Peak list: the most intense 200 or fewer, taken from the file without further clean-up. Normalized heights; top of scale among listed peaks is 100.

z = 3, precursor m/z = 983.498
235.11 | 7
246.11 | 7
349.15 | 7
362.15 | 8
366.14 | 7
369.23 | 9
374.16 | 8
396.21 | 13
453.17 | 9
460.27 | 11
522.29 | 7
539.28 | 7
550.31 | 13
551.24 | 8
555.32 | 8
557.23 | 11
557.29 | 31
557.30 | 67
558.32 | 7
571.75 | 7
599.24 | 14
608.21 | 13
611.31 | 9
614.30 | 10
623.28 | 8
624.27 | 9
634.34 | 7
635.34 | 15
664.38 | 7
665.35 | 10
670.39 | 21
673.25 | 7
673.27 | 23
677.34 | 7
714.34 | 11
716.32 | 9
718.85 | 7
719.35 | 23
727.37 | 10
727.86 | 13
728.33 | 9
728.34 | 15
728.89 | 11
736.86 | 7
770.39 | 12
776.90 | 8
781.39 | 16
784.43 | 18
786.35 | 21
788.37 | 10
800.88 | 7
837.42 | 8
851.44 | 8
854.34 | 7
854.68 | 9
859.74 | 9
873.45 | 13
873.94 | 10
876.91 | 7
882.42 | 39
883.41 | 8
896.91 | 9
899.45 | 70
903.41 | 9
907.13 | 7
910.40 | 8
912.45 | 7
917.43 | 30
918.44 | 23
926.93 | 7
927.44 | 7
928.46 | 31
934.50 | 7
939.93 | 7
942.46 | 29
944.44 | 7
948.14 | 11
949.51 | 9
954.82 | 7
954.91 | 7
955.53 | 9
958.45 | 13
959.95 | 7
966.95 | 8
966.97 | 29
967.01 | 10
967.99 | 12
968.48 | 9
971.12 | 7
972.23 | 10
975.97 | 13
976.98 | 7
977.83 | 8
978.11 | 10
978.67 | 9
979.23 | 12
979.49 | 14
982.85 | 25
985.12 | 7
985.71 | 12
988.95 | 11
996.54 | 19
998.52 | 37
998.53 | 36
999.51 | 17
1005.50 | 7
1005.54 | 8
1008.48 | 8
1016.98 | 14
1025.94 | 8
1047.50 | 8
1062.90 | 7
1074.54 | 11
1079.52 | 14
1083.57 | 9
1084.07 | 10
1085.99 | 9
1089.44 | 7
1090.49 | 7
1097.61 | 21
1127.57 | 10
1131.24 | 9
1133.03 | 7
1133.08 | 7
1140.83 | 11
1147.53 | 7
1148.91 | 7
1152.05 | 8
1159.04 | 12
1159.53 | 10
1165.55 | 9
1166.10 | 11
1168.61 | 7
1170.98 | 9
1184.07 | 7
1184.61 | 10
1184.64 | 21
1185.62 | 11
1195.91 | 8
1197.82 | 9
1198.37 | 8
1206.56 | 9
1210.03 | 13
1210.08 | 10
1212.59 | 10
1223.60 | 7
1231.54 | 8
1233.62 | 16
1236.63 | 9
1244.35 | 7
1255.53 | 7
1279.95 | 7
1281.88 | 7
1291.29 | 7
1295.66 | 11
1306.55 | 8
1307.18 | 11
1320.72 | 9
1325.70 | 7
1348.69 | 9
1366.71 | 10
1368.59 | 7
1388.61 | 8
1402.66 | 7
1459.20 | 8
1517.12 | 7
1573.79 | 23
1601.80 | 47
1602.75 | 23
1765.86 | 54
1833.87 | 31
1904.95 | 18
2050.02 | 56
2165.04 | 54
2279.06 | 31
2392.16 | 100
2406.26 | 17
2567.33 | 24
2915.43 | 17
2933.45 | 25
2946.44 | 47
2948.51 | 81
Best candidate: AYM[Oxidation]YQIRPTISNFYSVVDNLPVGER
Probability correct: 99%
Other possibilities: n/a
Modified residues: oxidation on M3 | Calculated monoisotopic mass: 2947.4538 Da | Bond coverage: 14 of 24 | Taxon: Chryseobacterium nematophagum
Peak assignments: 235.11 (b2+), 349.15 (SNF internal), 557.30 (y5+), 665.35 (y12-H2O++), 670.39 (y6+), 673.27 (b5+), 718.85 (b12-H2O++), 719.35 (b12-NH3++), 727.86 (b12++), 784.43 (y7+), 786.35 (b6+), 882.42 (y8-NH3+), 899.45 (y8+), 917.43 (b15-H2O++), 942.46 (b7+), 966.97 (b16-H2O++), 975.97 (b16++), 977.83 (precursor-NH3+++), 998.53 (y9+), 1016.98 (b17-NH3++), 1097.61 (y10+), 1184.64 (y11+), 1236.63 (b10-NH3+), 1348.69 (y23-H2O++), 1573.79 (a13+), 1601.80 (b13+), 1833.87 (b15-H2O+), 2050.02 (b17+), 2165.04 (b18+), 2279.06 (b19+), 2392.16 (b20+), 2567.33 (y22+)

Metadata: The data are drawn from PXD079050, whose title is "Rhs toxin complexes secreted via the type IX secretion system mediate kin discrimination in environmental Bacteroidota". Sample origin: Chryseobacterium nematophagum. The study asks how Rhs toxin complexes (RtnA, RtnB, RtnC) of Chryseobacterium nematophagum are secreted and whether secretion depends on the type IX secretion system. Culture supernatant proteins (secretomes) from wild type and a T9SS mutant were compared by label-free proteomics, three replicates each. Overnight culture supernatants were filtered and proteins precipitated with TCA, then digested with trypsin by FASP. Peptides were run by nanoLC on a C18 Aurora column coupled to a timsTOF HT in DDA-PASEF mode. Conditions of this sample: material: culture supernatant (secreted proteins); genotype: wild type; time: overnight culture; extract: TCA precipitation. The sample was digested using trypsin. The measurements were made on timsTOF HT.